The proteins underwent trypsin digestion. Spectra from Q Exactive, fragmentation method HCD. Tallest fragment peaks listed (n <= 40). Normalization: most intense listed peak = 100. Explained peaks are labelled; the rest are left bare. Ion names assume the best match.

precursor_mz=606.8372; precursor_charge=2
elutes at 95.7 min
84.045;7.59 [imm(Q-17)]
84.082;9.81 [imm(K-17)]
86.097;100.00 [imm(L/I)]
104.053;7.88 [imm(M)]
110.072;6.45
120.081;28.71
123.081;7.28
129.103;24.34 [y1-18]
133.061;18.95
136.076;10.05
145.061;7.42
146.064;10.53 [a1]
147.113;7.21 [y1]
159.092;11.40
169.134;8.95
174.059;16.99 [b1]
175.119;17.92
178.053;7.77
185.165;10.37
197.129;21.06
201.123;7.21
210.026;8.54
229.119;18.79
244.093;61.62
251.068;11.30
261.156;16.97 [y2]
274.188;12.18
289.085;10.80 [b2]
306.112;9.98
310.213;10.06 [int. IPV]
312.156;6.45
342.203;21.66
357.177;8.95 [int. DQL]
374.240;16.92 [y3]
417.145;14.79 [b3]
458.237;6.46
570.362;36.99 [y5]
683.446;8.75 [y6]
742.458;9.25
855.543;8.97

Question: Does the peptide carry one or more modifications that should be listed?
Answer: Yes. The peptide carries the following: acetylation on the N-terminus.

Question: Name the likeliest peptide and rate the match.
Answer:
* [Acetyl]-MDQLIPVINK [99%]